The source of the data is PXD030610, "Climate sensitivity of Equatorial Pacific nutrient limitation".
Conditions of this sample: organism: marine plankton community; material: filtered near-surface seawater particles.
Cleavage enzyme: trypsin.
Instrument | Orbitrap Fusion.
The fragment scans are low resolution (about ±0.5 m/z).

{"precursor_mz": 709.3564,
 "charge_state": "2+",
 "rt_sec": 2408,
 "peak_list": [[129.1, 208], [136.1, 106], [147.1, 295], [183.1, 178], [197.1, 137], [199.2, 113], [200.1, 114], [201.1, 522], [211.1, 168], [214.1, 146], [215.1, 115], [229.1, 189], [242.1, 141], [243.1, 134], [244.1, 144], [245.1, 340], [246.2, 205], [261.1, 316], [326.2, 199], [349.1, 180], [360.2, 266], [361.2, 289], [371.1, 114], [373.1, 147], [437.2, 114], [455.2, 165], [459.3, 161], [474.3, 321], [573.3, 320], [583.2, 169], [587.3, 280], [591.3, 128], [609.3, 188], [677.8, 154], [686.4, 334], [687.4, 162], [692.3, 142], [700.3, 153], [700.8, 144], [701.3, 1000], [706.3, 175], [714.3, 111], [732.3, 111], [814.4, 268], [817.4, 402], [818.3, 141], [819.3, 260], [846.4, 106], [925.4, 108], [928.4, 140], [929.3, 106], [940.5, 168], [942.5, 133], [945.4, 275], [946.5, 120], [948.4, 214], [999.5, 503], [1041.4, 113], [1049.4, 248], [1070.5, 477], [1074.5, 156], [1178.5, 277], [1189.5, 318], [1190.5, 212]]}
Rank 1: EVDEQMLNVVNK [0.99]
Elemental formula: C59H100N16O22S
Calculated monoisotopic mass: 1416.6919 Da
Backbone bonds with an ion: 10 of 11
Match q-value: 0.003
Residues the ladder does not order: E1-V2
Peak assignments: 129.1 is y1-H2O; 147.1 is y1; 201.1 is a2; 211.1 is b2-H2O; 229.1 is b2; 244.1 is y2-NH3; 261.1 is y2; 326.2 is b3-H2O; 360.2 is y3; 455.2 is b4-H2O; 459.3 is y4; 573.3 is y5; 583.2 is b5-H2O; 686.4 is y6; 687.4 is y6 13C; 700.3 is p-H2O^2+; 701.3 is p-NH3^2+; 714.3 is b6-H2O; 732.3 is b6; 817.4 is y7; 818.3 is y7 13C; 928.4 is y8-NH3; 929.3 is y8-NH3 13C; 945.4 is y8; 946.5 is y8 13C; 1041.4 is b9-NH3; 1074.5 is y9; 1189.5 is y10; 1190.5 is y10 13C